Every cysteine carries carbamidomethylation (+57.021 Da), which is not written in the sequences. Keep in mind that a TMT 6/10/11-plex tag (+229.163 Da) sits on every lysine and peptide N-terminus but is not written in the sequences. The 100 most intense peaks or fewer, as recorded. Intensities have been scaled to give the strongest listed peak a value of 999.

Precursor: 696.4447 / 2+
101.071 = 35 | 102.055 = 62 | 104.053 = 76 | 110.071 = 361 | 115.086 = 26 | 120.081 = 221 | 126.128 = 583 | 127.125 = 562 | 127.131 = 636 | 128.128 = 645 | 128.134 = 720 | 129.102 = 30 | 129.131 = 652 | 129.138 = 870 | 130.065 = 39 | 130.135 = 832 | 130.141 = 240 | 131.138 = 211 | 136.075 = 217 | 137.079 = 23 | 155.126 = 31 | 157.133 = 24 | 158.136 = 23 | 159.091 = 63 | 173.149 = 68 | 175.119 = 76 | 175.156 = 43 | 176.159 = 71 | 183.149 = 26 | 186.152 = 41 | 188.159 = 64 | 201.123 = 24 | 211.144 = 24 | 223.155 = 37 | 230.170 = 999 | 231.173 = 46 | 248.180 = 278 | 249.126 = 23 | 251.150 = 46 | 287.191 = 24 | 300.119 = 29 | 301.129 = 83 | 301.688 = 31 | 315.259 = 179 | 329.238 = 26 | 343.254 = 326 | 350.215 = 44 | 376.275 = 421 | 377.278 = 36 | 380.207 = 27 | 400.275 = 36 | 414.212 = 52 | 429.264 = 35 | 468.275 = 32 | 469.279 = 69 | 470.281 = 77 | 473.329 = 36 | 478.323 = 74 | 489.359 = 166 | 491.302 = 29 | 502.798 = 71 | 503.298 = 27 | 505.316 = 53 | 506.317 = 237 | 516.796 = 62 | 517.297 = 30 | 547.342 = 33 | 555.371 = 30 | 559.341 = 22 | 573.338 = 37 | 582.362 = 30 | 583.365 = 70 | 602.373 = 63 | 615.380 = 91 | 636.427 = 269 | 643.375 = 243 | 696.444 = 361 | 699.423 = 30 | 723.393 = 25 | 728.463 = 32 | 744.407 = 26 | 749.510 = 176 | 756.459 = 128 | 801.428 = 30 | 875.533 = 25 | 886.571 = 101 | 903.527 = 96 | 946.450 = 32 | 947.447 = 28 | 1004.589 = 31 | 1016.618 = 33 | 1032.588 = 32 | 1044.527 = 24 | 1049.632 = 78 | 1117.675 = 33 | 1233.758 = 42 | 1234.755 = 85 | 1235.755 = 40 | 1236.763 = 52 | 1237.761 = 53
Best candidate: LYHLFLK (0.99)
Mods: only the fixed ones; Elemental formula: C64[13C]8H112N12[15N]2O13; Intensity explained: 80%; Bond coverage: 6 of 6; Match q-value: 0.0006; Taxon: Mus musculus; Neutral mass: 1390.875 Da; Order taken from the database: none
Fragment assignments:
- 110.071: imm. H
- 120.081: imm. F
- 126.128: reporter
- 127.125: reporter
- 127.131: reporter
- 128.128: reporter
- 128.134: reporter
- 129.131: reporter
- 129.138: reporter
- 130.135: reporter
- 130.141: reporter
- 131.138: reporter
- 136.075: imm. Y
- 137.079: imm. Y+i
- 223.155: internal HL-28
- 230.170: intact tag
- 231.173: intact tag+i
- 251.150: internal HL
- 301.129: internal YH
- 315.259: a1
- 343.254: b1
- 376.275: y1
- 377.278: y1+i
- 414.212: internal YHL
- 478.323: a2
- 489.359: y2
- 506.317: b2
- 615.380: a3
- 636.427: y3
- 643.375: b3
- 696.444: precursor(2+)
- 728.463: a4
- 749.510: y4
- 756.459: b4
- 875.533: a5
- 886.571: y5
- 903.527: b5
- 1016.618: b6
- 1049.632: y6

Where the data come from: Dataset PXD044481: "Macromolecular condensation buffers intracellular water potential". The material is from Mus musculus. Recorded for this sample: material: primary lung fibroblasts; tmt channels: control, hypoosmotic, hyperosmotic, low temperature, high temperature (duplicates) mixed in one run. The digesting enzyme was trypsin. The peptide ions were fragmented by HCD; the mass spectrometer was Q Exactive.